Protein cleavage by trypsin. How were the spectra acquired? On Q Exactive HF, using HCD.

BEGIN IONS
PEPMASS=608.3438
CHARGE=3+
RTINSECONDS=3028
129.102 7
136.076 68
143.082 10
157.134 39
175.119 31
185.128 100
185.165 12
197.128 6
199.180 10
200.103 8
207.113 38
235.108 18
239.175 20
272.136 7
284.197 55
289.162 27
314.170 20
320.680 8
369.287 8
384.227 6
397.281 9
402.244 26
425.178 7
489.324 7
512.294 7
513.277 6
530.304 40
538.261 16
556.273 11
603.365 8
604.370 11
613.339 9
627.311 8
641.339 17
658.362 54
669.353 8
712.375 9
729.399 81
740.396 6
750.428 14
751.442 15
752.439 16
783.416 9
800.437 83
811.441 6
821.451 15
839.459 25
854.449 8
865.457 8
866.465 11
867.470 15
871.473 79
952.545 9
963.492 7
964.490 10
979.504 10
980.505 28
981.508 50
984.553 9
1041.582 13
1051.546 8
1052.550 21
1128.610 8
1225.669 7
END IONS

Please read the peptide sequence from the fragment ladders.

Neutral precursor mass: 1822.010 Da, from m/z 608.3438 at charge 3+.

y series, reading in from the C-terminus, initial value water plus a proton (19.018):
y1 175.119: +156.101 = R
y2 289.162: +114.043 = N
y3 402.244: +113.082 = L/I
y4 530.304: +128.060 = Q
y5 658.362: +128.058 = Q
y6 729.399: +71.037 = A
y7 800.437: +71.038 = A
y8 871.473: +71.036 = A
y9 984.553: +113.080 = L/I
y10 1041.582: +57.029 = G
y11 1128.610: +87.028 = S
y12 1225.669: +97.059 = P
Mass difference, last y ion to MH+: 597.35 = a stretch of undetermined residues

b series, read from the N-terminus, beginning at a proton (1.007):
b2 185.128: +184.121 = tentatively A + L/I, order unknown
b3 284.197: +99.069 = V
b4 397.281: +113.084 = L/I
b(n) 839.459: +442.178 = a stretch of undetermined residues
b(n) 952.545: +113.086 = L/I

Across the two ladders, b 397.281 to the complement of y 1225.669: 201.07 = tentatively N + S, order unknown

These steps get as far as [184.121]VL[201.07]PSGLAAAQQLNR, leaving the gaps open. L = Leu or Ile.

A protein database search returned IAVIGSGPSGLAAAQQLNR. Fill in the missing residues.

184.121 = IA (calculated 184.121)
201.07 = GSG (calculated 201.075)
Total: 1822.006 Da calculated, 1822.010 Da from the precursor.

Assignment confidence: secure
Matched peaks: y1 (175.119) | y2 (289.162) | y3 (402.244) | y4 (530.304) | y5 (658.362) | y6 (729.399) | y7 (800.437) | y8 (871.473) | y9 (984.553) | y10 (1041.582) | y11 (1128.610) | y12 (1225.669) | y12++ (613.339) | b2 (185.128) | b3 (284.197) | b4 (397.281) | b10 (839.459) | b11 (952.545) | y2-NH3 (272.136) | y4-H2O (512.294) | y4-NH3 (513.277) | y5-NH3 (641.339) | y6-NH3 (712.375) | y7-NH3 (783.416) | y8-NH3 (854.449) | y17-NH3++ (811.441) | b10-H2O (821.451) | a2 (157.134) | a4 (369.287) | internal AA (143.082) | internal AQ (200.103)